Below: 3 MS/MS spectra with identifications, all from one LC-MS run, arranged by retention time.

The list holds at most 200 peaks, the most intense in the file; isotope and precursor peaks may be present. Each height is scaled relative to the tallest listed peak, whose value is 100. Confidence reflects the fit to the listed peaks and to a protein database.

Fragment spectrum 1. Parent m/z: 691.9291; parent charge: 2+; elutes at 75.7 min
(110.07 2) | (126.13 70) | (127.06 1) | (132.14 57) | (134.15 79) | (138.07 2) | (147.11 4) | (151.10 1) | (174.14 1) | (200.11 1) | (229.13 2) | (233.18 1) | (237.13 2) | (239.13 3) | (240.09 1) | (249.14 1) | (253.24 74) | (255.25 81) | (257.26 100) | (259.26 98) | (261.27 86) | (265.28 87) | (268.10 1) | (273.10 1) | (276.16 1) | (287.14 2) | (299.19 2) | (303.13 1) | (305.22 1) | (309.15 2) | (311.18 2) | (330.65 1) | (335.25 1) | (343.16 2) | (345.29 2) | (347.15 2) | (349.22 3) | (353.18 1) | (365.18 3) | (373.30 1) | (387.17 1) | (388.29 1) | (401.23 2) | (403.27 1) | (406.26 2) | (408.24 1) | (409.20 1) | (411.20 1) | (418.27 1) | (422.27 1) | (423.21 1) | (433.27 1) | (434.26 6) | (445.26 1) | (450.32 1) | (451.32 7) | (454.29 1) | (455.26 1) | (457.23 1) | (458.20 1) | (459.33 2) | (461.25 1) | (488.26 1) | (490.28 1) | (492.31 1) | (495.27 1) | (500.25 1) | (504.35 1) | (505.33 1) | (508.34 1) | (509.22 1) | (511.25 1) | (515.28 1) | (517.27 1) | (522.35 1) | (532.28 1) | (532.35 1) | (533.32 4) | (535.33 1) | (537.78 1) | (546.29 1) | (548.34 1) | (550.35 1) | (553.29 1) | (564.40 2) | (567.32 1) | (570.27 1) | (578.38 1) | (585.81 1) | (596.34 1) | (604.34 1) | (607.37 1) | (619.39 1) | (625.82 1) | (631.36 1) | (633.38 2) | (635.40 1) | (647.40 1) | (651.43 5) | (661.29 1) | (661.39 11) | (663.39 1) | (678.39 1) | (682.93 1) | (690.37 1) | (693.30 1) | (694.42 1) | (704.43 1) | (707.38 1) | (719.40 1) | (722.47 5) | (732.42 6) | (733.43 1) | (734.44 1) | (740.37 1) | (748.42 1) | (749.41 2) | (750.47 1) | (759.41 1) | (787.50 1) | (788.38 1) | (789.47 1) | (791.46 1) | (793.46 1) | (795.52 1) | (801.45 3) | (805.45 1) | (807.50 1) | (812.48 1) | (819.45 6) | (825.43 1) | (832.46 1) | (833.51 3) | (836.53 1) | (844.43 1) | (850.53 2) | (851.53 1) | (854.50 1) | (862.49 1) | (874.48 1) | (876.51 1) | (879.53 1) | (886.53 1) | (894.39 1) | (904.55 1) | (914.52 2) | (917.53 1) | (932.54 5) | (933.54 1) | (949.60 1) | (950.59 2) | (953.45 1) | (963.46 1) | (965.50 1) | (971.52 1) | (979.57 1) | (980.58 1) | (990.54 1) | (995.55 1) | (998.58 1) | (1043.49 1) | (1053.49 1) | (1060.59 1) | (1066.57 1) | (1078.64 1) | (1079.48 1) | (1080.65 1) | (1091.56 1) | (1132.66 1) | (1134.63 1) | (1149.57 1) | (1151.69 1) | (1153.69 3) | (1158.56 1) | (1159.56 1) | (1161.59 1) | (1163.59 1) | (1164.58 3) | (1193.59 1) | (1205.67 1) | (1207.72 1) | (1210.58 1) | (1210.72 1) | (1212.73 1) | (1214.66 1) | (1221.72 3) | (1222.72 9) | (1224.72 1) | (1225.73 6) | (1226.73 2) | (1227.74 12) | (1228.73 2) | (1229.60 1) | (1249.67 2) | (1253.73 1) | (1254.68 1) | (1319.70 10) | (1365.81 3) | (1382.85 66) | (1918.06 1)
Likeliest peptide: [+304.2071]-EVQASLK[+304.2071], 0.90
Modified residues: a TMTpro tag on the N-terminus and a TMTpro tag on K7
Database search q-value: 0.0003
Order taken from the database: none
Labelled peaks: 126.13 -> reporter ion | 132.14 -> reporter ion | 134.15 -> reporter ion | 406.26 -> a(1) | 434.26 -> b(1) | 451.32 -> y(1) | 505.33 -> a(2) | 533.32 -> b(2) | 564.40 -> y(2) | 633.38 -> a(3) | 651.43 -> y(3) | 661.39 -> b(3) | 682.93 -> parent-H2O^2+ | 704.43 -> a(4) | 722.47 -> y(4) | 732.42 -> b(4) | 733.43 -> b(4) isotope | 801.45 -> b(5)-H2O | 819.45 -> b(5) | 833.51 -> y(5)-NH3 | 850.53 -> y(5) | 851.53 -> y(5) isotope | 914.52 -> b(6)-H2O | 932.54 -> b(6) | 933.54 -> b(6) isotope | 949.60 -> y(6) | 1382.85 -> parent

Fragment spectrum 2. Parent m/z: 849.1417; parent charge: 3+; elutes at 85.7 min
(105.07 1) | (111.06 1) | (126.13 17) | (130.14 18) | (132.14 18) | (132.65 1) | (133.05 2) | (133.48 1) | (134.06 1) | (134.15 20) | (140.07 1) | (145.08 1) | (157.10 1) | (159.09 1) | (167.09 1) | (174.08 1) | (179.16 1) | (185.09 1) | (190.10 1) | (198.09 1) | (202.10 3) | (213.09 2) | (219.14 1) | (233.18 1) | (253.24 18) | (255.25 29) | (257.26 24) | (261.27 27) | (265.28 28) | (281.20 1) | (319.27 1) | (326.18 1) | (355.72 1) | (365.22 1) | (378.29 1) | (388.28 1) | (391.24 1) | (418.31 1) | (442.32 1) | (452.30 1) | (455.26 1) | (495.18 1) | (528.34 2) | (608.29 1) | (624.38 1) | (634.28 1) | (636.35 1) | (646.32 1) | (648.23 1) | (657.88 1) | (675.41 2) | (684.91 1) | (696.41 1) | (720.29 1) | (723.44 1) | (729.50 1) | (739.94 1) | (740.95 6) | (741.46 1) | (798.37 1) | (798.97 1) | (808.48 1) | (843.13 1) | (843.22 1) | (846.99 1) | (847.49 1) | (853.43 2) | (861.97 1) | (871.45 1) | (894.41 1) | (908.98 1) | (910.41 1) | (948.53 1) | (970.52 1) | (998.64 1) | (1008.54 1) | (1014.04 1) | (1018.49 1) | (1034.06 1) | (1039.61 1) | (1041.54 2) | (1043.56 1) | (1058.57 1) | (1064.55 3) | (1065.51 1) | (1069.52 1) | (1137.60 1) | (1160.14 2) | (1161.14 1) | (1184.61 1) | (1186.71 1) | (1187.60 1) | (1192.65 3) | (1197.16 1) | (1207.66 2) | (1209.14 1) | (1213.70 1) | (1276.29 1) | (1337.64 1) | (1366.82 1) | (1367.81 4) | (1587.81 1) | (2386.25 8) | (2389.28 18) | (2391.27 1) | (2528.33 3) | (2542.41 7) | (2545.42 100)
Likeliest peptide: [+304.2071]-LTSSC[+57.0215]PDLPSQGDK[+304.2071]K[+304.2071], 0.90
Modified residues: a TMTpro tag on the N-terminus, carbamidomethylation on C5, a TMTpro tag on K14 and a TMTpro tag on K15
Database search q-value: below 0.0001
Organism: Cricetulus griseus
Order taken from the database: S4-C5, P6-D7, P9-Q11
Labelled peaks: 126.13 -> reporter ion | 130.14 -> reporter ion | 132.14 -> reporter ion | 134.15 -> reporter ion | 418.31 -> b(1) | 442.32 -> y(2)^2+ | 528.34 -> y(4)^2+ | 675.41 -> y(7)-H2O^2+ | 740.95 -> y(8)^2+ | 741.46 -> y(8)^2+ isotope | 843.13 -> parent-H2O^3+ | 846.99 -> y(10)^2+ | 847.49 -> y(10)^2+ isotope | 853.43 -> b(5) | 970.52 -> y(12)^2+ | 998.64 -> y(3) | 1014.04 -> y(13)^2+ | 1064.55 -> y(14)^2+ | 1065.51 -> b(7) | 1367.81 -> y(7) | 2545.42 -> parent

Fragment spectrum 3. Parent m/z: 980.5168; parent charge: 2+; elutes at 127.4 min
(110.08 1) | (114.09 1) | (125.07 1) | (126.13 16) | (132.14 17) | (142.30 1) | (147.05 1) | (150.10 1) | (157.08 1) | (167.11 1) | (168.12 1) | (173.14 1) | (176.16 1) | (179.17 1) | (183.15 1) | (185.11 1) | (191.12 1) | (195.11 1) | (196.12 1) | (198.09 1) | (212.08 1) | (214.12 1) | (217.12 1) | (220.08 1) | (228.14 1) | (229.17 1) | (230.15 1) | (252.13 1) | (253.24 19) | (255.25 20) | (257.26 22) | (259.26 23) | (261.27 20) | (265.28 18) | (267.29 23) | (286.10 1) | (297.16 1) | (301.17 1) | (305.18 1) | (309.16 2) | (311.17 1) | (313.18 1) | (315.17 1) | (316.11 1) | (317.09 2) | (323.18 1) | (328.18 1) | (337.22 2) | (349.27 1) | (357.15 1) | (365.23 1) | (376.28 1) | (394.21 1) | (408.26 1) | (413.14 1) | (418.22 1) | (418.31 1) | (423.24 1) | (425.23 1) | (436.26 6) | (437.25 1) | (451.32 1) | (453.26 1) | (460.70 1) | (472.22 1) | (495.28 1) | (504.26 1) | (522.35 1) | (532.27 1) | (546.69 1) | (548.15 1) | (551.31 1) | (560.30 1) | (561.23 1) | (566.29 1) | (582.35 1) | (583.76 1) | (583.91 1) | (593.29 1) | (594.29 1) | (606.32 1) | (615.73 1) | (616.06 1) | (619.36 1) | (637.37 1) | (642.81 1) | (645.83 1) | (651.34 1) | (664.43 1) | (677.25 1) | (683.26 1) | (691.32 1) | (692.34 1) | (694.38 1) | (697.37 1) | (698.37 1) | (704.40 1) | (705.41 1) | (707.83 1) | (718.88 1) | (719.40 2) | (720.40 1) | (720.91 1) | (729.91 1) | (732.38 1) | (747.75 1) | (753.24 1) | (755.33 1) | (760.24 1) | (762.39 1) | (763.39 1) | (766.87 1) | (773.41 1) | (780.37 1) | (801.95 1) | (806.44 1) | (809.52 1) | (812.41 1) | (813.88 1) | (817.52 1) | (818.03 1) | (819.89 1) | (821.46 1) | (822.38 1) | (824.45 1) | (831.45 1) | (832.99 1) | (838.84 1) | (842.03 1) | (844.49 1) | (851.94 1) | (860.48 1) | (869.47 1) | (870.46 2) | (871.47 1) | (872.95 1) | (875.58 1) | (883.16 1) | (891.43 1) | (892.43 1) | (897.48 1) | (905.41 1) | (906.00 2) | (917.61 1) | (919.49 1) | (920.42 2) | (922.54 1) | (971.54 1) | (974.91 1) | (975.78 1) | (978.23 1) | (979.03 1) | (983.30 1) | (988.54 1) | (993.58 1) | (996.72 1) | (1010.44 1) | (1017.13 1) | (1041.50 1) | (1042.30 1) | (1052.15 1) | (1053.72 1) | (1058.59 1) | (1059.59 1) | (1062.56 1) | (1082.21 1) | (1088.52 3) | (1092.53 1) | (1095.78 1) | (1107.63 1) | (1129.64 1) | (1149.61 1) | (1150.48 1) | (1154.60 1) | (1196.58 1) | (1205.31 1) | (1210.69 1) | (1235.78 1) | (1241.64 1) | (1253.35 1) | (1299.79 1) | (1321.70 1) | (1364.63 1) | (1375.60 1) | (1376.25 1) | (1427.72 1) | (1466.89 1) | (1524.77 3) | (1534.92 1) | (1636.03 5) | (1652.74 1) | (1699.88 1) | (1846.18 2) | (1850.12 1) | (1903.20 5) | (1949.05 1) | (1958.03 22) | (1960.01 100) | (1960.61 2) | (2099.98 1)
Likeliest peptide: [+304.2071]-MPWSITENDMK[+304.2071], 0.90
Modified residues: a TMTpro tag on the N-terminus and a TMTpro tag on K11
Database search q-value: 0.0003
Order taken from the database: T6-E7
Labelled peaks: 126.13 -> reporter ion | 132.14 -> reporter ion | 408.26 -> a(1) | 436.26 -> b(1) | 451.32 -> y(1) | 582.35 -> y(2) | 697.37 -> y(3) | 698.37 -> y(3) isotope | 719.40 -> b(3) | 720.40 -> b(3) isotope | 919.49 -> b(5) | 1041.50 -> y(6) | 1149.61 -> b(7) | 1154.60 -> y(7) | 1241.64 -> y(8) | 1427.72 -> y(9) | 1524.77 -> y(10) | 1960.01 -> parent

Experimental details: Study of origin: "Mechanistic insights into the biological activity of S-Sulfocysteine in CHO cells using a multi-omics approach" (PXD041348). The sample comes from Cricetulus griseus. Sample conditions: run type: fraction series; strain: CHO-K1 GS; material: cells; extract: tryptic peptides, high pH reversed-phase fraction; fraction: fraction 3. Cleavage enzyme: trypsin. Spectrometer: timsTOF Pro.